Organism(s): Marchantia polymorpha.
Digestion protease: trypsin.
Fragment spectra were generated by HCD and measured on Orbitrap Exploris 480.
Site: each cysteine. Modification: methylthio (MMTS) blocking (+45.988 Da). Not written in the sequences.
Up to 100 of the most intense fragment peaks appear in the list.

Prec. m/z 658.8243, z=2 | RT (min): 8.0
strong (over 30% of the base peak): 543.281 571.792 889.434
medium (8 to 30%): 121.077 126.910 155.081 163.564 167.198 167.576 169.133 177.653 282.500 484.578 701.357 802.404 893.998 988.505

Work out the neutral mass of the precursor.
Applying (m/z − 1.00728) × 2 yields 1315.634 Da.

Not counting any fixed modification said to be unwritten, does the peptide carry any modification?
Negative.

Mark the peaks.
{"889.434": "y8", "543.281": "y10²⁺", "571.792": "y11²⁺", "802.404": "y7", "155.081": "int(GP)", "988.505": "y9", "701.357": "y6"}

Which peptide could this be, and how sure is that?
  SSGPVSTSDSHKK | 99%

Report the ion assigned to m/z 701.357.
What appears at m/z 701.357 is y6, namely the last 6 residues (SDSHKK), charge 1+.

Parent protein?
Proton pump-interactor 1 (AXG93_4280s1100, A0A176WN40), residues 524 to 536.